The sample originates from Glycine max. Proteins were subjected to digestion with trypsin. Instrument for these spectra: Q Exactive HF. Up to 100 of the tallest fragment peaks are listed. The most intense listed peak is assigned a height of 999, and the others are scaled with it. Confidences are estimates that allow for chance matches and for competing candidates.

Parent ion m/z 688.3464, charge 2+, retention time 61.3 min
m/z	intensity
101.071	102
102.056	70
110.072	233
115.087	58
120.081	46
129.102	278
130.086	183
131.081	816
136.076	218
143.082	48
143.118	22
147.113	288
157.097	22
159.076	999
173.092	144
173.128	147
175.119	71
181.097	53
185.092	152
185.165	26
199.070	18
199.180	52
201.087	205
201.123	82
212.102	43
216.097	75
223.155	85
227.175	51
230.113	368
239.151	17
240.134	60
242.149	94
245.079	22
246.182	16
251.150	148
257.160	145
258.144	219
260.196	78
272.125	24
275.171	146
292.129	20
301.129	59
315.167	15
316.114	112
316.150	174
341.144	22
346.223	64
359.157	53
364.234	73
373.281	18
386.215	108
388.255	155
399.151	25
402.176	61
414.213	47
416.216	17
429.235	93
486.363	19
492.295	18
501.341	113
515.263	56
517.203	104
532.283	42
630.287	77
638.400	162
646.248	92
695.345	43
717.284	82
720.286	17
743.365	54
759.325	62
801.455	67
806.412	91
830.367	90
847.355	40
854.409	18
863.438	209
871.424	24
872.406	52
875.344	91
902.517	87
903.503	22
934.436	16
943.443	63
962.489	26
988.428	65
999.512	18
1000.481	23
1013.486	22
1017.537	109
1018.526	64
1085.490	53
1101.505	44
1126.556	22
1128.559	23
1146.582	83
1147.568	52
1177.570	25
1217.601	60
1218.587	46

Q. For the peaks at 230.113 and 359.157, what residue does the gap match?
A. It works out to 129.044, which fits glutamate (E) (residue mass 129.043).

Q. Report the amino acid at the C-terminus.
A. It is lysine (K).

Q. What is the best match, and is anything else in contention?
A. SAAEDTYHIIQK
Est. probability: 99%

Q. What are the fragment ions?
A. 101.071: imm(Q); 102.056: imm(E); 110.072: imm(H); 115.087: internal AA-CO; 129.102: y1-H2O+; 130.086: y1-NH3+; 131.081: a2+; 136.076: imm(Y); 143.082: internal AA; 147.113: y1+; 159.076: b2+; 173.092: internal AE-CO; 199.180: internal II-CO; 201.087: internal AE; 212.102: b3-H2O+; 223.155: internal HI-CO; 227.175: internal II; 230.113: b3+; 242.149: internal IQ; 245.079: internal ED; 251.150: internal HI; 257.160: y2-H2O+; 258.144: y2-NH3+; 272.125: internal AAE; 275.171: y2+; 301.129: internal YH; 316.114: internal AED; 341.144: b4-H2O+; 359.157: b4+; 364.234: internal HII; 388.255: y3+; 402.176: internal TYH; 414.213: internal YHI; 492.295: internal HIIQ; 501.341: y4+; 515.263: internal TYHI; 517.203: internal DTYH; 638.400: y5+; 720.286: b7-H2O+; 801.455: y6+; 847.355: a8+; 875.344: b8+; 902.517: y7+; 988.428: b9+; 999.512: y8-H2O+; 1017.537: y8+; 1101.505: b10+; 1128.559: y9-H2O+; 1146.582: y9+; 1217.601: y10+

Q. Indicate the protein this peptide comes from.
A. Outer envelope pore protein 16, chloroplastic (LOC100499674, I1M4W7), residues 41 to 52; the same sequence is also encoded elsewhere (other genes: 2).

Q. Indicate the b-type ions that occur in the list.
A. b2, b3, b4, b8, b9 and b10.

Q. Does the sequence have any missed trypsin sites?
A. Zero missed sites.

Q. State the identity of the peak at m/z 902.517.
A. The ion y7+ gives the peak at m/z 902.517; it corresponds to the last 7 residues (TYHIIQK), charge 1+.